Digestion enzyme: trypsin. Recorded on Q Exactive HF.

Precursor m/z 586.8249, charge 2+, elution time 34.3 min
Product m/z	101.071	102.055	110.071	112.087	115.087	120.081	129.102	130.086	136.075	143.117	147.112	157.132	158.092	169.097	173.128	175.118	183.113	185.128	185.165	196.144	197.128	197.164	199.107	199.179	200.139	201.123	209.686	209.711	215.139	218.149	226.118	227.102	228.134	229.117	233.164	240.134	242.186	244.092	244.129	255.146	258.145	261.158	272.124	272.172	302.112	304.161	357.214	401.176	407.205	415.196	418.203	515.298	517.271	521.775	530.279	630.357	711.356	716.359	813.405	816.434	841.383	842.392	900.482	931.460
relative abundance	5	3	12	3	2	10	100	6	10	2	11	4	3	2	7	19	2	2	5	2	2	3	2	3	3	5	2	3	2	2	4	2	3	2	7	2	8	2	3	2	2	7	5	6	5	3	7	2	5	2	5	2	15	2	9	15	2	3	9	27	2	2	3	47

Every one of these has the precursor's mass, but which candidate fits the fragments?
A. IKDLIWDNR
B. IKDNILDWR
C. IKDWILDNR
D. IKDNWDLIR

Answer: C
Matched b and y ions per candidate: 6 for A, 6 for B, 8 for C and 6 for D.

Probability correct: 99%
Assignments: y1 175.118; y4 517.271; y5 630.357; y6 816.434; y7 931.460; y8 2+ 530.279; b2 242.186; b3 357.214; y1-NH3 158.092; int. DWI 415.196; imm R-NH3 112.087